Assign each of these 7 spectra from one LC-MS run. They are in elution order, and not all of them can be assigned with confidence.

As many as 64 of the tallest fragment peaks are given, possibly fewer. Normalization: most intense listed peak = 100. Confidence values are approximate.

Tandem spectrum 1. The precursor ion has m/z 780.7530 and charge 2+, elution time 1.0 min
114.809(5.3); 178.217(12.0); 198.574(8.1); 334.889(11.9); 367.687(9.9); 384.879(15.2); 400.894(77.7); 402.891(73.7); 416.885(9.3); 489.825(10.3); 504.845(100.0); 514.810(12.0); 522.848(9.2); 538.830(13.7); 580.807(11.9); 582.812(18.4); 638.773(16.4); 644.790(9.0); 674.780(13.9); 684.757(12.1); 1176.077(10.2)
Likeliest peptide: no peptide assigned

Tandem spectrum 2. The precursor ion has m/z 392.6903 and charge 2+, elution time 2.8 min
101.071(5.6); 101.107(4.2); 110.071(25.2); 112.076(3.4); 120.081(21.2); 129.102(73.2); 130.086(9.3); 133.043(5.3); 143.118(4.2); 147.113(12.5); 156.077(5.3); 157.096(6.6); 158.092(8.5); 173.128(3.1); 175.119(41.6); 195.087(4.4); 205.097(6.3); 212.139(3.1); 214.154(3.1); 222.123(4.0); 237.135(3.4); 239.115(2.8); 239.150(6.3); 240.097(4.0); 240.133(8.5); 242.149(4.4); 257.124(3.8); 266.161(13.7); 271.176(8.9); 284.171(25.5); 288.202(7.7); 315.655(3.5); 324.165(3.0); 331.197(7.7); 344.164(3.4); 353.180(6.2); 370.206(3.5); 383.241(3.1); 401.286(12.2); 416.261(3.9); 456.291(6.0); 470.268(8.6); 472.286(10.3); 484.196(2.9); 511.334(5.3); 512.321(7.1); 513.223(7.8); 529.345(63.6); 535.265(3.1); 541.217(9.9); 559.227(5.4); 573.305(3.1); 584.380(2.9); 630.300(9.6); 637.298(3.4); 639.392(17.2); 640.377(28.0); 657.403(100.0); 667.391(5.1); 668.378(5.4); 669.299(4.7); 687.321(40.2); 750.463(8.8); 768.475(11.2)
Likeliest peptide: unassigned

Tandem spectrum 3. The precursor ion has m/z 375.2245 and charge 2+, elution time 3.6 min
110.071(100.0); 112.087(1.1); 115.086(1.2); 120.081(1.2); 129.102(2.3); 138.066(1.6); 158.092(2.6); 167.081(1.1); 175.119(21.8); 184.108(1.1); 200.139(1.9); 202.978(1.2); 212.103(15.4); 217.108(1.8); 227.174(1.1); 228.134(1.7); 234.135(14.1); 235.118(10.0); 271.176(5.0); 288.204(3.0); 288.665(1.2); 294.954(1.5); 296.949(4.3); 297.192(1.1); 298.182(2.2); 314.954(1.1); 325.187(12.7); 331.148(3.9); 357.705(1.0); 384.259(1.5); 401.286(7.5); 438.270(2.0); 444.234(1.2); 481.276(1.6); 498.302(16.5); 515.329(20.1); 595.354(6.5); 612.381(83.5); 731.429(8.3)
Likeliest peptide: no peptide assigned

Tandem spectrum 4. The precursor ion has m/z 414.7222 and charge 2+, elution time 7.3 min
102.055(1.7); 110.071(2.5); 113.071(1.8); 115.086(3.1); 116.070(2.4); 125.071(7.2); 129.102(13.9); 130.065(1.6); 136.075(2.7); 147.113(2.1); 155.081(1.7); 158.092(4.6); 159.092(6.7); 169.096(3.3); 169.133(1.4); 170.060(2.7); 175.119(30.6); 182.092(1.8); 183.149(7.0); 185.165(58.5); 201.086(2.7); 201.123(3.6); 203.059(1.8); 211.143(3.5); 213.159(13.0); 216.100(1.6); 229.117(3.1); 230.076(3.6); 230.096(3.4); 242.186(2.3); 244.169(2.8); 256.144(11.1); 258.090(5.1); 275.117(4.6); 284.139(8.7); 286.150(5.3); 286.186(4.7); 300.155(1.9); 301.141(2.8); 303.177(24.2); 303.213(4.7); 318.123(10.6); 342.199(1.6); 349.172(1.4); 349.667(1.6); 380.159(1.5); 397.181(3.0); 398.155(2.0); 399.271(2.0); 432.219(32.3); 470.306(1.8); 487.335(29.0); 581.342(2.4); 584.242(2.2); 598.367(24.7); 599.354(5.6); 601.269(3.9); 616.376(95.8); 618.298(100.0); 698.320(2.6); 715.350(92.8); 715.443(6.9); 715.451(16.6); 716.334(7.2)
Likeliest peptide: LPWGAER (likely)
Identified fragments: 102.055 is E immonium | 158.092 is y1-NH3 | 159.092 is W immonium | 175.119 is y1 | 183.149 is a2 | 201.086 is internal AE | 211.143 is b2 | 256.144 is internal PW-CO | 284.139 is internal PW | 286.150 is y2-H2O | 301.141 is y5-NH3^2 | 349.172 is y6-H2O^2 | 349.667 is y6-NH3^2 | 432.219 is y4 | 601.269 is y5-NH3 | 618.298 is y5 | 698.320 is y6-NH3 | 715.350 is y6

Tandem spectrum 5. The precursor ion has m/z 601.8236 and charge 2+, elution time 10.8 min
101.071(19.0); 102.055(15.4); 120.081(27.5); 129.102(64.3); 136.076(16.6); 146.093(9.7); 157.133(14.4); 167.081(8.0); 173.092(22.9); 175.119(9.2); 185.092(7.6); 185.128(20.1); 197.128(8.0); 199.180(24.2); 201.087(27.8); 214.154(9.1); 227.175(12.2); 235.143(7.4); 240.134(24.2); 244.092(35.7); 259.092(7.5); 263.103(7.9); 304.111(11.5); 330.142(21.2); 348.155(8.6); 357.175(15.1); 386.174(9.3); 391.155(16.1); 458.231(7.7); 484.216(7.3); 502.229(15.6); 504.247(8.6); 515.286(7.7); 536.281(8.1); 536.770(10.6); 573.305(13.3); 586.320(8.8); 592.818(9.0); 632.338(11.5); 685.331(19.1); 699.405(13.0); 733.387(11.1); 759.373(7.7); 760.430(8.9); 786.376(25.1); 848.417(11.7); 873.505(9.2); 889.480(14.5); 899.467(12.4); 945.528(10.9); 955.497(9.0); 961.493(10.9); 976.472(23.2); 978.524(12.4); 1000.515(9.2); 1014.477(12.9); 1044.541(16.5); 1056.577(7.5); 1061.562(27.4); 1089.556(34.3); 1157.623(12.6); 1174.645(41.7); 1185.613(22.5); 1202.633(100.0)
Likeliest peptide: LQTDIKENGGK (toss-up)
Identified fragments: 101.071 is Q immonium | 102.055 is E immonium | 129.102 is y1-H2O | 214.154 is a2 | 458.231 is b4 | 504.247 is y5 | 536.281 is y10-H2O^2 | 536.770 is y10-NH3^2 | 592.818 is parent-H2O^2 | 632.338 is y6 | 699.405 is b6 | 961.493 is y9 | 1089.556 is y10 | 1202.633 is parent

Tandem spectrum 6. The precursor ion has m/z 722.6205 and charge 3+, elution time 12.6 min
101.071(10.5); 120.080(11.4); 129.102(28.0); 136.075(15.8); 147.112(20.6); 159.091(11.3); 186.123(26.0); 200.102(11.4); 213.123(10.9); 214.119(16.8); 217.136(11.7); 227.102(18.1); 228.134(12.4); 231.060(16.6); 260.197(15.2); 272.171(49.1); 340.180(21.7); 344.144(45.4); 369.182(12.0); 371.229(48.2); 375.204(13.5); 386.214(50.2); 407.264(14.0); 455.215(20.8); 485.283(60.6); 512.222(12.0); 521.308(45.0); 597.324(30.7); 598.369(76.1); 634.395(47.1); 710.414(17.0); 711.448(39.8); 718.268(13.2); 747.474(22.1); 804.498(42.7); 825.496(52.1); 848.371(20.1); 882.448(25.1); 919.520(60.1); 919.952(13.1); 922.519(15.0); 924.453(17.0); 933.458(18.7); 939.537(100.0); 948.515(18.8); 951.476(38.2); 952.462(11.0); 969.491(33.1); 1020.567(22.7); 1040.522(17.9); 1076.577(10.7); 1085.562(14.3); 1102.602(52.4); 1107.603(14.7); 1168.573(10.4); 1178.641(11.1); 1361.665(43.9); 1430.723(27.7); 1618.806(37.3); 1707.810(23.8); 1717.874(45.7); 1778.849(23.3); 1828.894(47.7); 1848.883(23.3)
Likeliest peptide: no confident match
Seems to contain ions of: DDLYNNLIVNPR, 2+, precursor 723.37. Ions: 231.060 is b2 | 272.171 is y2 | 344.144 is b3 | 386.214 is y3 | 485.283 is y4 | 598.369 is y5 | 711.448 is y6 | 825.496 is y7 | 939.537 is y8 | 1102.602 is y9

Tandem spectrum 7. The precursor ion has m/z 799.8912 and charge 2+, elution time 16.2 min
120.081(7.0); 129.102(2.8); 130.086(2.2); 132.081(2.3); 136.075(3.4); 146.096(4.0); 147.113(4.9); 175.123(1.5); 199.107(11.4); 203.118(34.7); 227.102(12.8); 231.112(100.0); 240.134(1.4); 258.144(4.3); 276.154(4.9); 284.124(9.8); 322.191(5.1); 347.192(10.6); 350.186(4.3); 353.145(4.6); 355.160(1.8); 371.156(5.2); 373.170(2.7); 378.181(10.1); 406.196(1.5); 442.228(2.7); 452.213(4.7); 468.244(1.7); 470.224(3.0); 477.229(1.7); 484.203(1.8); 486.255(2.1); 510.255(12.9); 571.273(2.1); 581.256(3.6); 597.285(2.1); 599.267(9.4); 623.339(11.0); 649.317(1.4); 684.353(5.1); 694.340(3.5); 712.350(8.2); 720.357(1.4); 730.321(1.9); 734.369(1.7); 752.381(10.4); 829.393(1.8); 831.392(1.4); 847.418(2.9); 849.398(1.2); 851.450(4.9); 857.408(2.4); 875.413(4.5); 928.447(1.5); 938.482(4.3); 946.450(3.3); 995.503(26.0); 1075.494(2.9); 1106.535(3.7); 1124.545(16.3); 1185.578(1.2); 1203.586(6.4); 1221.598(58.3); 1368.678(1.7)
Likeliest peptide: none found

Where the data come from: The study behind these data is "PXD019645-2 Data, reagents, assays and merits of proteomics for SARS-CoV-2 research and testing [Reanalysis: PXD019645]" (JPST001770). Protein cleavage by trypsin. Measurements were performed with Orbitrap Fusion Lumos as the instrument.